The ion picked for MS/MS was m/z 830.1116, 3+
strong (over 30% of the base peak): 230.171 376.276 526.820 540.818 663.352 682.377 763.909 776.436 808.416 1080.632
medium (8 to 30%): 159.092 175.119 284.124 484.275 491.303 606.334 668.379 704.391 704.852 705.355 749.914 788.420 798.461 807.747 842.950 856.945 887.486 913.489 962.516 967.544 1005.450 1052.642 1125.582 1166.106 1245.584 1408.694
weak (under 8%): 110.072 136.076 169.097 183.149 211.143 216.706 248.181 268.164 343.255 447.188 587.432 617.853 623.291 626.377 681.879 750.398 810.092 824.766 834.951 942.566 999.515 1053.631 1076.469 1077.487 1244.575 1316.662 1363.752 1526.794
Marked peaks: 663.352 = y4, 682.377 = b8++, 763.909 = b9++, 776.436 = y5, 540.818 = b5++, 376.276 = y1, 1080.632 = b5, 230.171 = whole tag, 491.303 = y2, 962.516 = y6, 856.945 = b10++, 1408.694 = y10, 705.355 = y10++ iso1, 484.275 = b4++, 159.092 = Imm-W, 704.852 = y10++, 913.489 = b11++, 1125.582 = y7, 606.334 = y3, 284.124 = internal PGE, 967.544 = b4, 617.853 = b7++, 268.164 = internal GLP, 183.149 = internal LP-CO, 447.188 = internal PGEY, 1363.752 = b8, 136.076 = Imm-Y, 211.143 = internal LP, 587.432 = b1, 999.515 = b13++
Suggested sequence: [TMT6plex]-K[TMT6plex]YC[Carbamidomethyl]GLPGEYWLGN[Deamidated]DK[TMT6plex]
Confidence in the match: near certain
Chemical formula: C106[13C]12H177N22[15N]3O31S; Matched intensity: 63%; Protein's organism: Rattus norvegicus; Measured neutral mass: 2487.313 Da; Order not shown by the fragments: Y2-G4, P6-G7

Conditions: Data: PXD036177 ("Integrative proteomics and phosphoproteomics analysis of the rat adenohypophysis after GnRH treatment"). Source organism: Rattus norvegicus. The digest was prepared with trypsin. MS instrument: Q Exactive HF | fragmentation: HCD.